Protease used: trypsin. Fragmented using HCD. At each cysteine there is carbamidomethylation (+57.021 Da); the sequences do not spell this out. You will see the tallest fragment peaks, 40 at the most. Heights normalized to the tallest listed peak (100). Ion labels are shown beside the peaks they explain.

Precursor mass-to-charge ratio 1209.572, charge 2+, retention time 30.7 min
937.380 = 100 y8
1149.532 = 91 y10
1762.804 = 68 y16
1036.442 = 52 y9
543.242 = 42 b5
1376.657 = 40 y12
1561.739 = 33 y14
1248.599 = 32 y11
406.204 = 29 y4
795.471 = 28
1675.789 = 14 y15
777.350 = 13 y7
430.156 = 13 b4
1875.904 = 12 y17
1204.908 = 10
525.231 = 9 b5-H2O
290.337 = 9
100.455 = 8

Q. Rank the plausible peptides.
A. GEQDLISNGQQVLVCNQEGSSR - near certain, 99%